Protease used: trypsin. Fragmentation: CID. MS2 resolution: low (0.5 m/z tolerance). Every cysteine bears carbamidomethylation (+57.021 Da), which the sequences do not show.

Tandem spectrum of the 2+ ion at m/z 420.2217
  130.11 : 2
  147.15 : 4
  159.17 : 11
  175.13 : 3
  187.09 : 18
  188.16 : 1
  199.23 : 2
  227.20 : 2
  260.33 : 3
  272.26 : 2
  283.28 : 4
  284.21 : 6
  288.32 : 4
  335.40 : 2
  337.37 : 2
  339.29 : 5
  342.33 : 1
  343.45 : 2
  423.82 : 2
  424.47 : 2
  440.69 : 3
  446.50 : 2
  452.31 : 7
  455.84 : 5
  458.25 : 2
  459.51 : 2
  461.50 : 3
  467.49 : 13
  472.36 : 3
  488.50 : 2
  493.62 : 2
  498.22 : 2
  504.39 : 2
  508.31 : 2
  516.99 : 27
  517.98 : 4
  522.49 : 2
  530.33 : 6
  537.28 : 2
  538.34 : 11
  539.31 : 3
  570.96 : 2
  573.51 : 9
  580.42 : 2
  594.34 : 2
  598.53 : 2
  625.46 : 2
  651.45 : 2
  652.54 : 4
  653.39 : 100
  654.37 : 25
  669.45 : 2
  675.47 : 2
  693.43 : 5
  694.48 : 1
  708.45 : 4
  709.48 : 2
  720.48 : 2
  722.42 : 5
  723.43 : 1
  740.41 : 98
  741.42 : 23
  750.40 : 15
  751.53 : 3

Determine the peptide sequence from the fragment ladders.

Precursor neutral mass is 838.429 Da (m/z 420.2217, charge state 2+).

y series read C-terminus first; origin at water plus a proton (19.018):
y1 147.15: +128.13 = K/Q
y2 260.33: +113.18 = L/I
y4 538.34: +278.01 = possibly D + Y, or F + M, or M + M(+15.99)
y5 653.39: +115.05 = D
y6 740.41: +87.02 = S
Interval from the last y ion to the full peptide (MH+): 99.03 = V

b series, reading in from the N-terminus, initial value a proton (1.007):
b? 187.09: +186.08 = possibly W, or A + D, or E + G, or S + V
b? 693.43: +506.34 = a gap that this step does not resolve
Remaining mass between the last b ion and MH+ - H2O: 128.00 = K/Q

Putting the steps together: VSD(278.01 Da)L(K/Q). This is not a full sequence. L stands for leucine or isoleucine, which have the same mass.

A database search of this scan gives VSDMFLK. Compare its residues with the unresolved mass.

MF accounts for the 278.01 gap (calc. 278.109).
Its calculated mass is 838.426 Da, and the precursor gives 838.429.

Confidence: strong
Interpreted peaks: 147.15: y_1, 159.17: a_2, 187.09: b_2, 260.33: y_2, 284.21: b_3-H2O, 538.34: y_4, 539.31: y_4 isotope, 653.39: y_5, 654.37: y_5 isotope, 693.43: b_6, 694.48: b_6 isotope, 722.42: y_6-H2O, 740.41: y_6, 741.42: y_6 isotope